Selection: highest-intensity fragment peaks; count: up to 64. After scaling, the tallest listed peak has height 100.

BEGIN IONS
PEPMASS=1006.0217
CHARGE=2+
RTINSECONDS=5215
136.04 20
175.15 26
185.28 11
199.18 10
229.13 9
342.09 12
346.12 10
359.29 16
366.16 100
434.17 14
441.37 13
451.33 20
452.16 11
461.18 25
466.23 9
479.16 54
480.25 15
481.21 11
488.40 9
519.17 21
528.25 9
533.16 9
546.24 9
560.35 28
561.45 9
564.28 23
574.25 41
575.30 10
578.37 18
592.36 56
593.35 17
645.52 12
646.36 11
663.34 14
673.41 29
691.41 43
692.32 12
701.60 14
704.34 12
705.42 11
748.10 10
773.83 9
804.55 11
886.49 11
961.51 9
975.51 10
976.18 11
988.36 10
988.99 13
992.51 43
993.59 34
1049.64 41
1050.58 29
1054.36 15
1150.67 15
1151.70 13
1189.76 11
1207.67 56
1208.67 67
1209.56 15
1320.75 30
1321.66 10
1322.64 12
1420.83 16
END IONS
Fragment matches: Imm-Y 136.04, y1 175.15, y3 359.29, b3 366.16, a4 451.33, b4-H2O 461.18, b4 479.16, b4 iso1 480.25, y4 519.17, a5 564.28, b5-H2O 574.25, b5-H2O iso1 575.30, b5 592.36, b5 iso1 593.35, a6 663.34, b6-H2O 673.41, b6 691.41, b6 iso1 692.32, b7 804.55, y9-NH3 975.51, y9 992.51, y9 iso1 993.59, y10 1049.64, y10 iso1 1050.58, y11 1150.67, y11 iso1 1151.70, y12 1207.67, y13 1320.75, y13 iso1 1321.66
Peptide matches:
- SYDLIVIGTGPGGYVC[Carbamidomethyl]AIR: 99%
Formula: C90H143N23O27S | Calculated monoisotopic mass: 2010.0244 Da | Bond coverage: 11 of 18 | Measured neutral mass: 2010.029 Da | Order taken from the database: S1-D3, P11-V15, A17-I18

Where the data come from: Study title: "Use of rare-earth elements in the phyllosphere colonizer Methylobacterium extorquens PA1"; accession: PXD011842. Species of origin: Methylorubrum extorquens PA1. Proteins were subjected to digestion with trypsin. Fragment spectra were generated by HCD and measured on Orbitrap Fusion. Fragment masses are of low resolution, good to about 0.5 m/z.